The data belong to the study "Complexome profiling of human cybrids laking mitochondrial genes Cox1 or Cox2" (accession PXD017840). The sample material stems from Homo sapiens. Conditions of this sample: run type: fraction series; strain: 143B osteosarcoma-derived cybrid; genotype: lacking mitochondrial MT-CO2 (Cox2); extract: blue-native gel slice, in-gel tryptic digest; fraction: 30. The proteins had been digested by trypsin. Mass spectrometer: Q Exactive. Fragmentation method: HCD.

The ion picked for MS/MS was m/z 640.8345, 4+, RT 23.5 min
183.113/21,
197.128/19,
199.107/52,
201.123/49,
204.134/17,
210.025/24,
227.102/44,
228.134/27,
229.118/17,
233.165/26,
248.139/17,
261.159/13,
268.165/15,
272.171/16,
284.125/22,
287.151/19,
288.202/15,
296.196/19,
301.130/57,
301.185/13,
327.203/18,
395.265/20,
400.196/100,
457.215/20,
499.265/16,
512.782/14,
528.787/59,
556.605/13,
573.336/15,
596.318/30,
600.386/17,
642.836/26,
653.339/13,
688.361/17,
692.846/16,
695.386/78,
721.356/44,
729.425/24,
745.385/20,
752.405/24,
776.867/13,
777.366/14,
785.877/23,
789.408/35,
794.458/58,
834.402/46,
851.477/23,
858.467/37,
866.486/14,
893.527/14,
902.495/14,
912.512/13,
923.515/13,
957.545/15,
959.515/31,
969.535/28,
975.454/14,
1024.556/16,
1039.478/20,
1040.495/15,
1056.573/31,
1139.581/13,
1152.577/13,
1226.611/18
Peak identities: 284.125 -> internal PEG, 288.202 -> y2, 296.196 -> internal VPV, 301.130 -> b2, 395.265 -> internal VPVV, 400.196 -> b3, 512.782 -> y8++, 556.605 -> y15+++, 596.318 -> b5, 600.386 -> y5, 692.846 -> y12++, 695.386 -> b6, 721.356 -> y13++, 729.425 -> y6, 776.867 -> y14-H2O++, 777.366 -> y14-NH3++, 785.877 -> y14++, 794.458 -> b7, 834.402 -> y15++, 893.527 -> b8, 923.515 -> y7, 1024.556 -> y8, 1139.581 -> y9, 1226.611 -> y10
Peptide call: YHVPVVVVPEGSASDTH(cam)EQAILR
Confidence: likely, 65%